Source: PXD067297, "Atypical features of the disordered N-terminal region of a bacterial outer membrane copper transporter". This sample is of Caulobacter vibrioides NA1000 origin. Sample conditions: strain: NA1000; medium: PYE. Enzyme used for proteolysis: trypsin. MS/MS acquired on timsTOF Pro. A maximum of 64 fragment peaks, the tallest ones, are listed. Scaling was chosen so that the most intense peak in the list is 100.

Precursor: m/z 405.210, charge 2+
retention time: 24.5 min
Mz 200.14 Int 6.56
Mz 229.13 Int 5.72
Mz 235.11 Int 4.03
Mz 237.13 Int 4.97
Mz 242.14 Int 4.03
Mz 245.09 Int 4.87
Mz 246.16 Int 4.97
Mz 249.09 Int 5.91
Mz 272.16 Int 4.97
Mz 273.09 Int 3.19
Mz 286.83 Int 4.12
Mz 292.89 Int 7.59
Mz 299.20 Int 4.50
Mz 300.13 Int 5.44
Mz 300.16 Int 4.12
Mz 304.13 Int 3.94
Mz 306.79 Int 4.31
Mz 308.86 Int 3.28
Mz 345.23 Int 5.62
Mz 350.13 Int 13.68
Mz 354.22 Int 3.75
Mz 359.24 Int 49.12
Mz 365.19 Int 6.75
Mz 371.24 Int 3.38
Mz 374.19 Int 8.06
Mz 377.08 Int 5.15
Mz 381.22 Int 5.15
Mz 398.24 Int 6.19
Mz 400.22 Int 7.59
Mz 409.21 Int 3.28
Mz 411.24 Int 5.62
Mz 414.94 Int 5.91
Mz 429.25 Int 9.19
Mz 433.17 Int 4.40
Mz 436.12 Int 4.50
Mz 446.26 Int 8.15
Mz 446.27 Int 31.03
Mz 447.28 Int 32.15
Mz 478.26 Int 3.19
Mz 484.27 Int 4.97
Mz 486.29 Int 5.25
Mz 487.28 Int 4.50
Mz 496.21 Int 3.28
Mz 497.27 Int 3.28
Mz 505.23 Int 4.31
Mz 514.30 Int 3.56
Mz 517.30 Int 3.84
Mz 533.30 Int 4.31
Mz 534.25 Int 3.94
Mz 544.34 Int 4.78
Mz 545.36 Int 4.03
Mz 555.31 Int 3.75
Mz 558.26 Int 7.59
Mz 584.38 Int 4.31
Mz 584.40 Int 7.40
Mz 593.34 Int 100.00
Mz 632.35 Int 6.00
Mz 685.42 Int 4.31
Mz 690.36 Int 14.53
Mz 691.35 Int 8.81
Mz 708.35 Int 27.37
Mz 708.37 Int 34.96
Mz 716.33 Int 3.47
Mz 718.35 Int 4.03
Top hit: TDFSLAR
Confidence in the match: almost certain, 99%
Next best: none found
Mods: none
Molecular formula: C35H56N10O12
Calculated monoisotopic mass: 808.4079 Da
Explained intensity: 46%
Bond coverage: 5 of 6
Source protein: AMP nucleosidase (amn, A0A0H3C461)
Residues the ladder does not order: A6-R7
Identified fragments:
mz,ion
229.13,y2-NH3
235.11,internal FS
246.16,y2
272.16,internal SLA
359.24,y3
429.25,y4-NH3
433.17,b4-H2O
446.27,y4
593.34,y5
690.36,y6-H2O
691.35,y6-NH3
708.37,y6